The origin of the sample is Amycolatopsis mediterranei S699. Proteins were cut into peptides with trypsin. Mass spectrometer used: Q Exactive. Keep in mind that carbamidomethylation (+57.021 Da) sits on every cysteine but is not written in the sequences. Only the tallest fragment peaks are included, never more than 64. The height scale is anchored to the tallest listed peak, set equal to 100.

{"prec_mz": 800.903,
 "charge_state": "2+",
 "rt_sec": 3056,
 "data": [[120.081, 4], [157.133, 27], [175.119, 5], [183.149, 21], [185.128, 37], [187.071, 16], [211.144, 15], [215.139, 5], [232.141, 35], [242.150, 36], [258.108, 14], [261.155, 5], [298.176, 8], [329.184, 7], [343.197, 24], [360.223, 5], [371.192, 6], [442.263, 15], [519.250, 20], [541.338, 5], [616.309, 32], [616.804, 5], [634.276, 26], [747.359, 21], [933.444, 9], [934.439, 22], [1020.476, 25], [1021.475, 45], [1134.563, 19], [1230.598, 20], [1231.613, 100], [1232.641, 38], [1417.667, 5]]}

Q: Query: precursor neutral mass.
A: The neutral mass is 1599.791 Da, from (m/z − 1.00728) × 2.

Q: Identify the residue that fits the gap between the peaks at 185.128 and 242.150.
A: A gap of 57.022 fits glycine (G), residue mass 57.021.

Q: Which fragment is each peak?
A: 175.119 y1 +R; 232.141 y2 +G; 519.250 y5 +TAD; 634.276 y6 +D; 747.359 y7 +L; 933.444 y8 +W; 1020.476 y9 +S; 1230.598 y11 +PL; 185.128 b2 +LA; 242.150 b3 +G; 371.192 b4 +E; 157.133 a2; 343.197 a4; 258.108 internal AGE; 298.176 internal PLS

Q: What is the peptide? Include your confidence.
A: LAGEPLSWLDTADGR
Probability: 0.99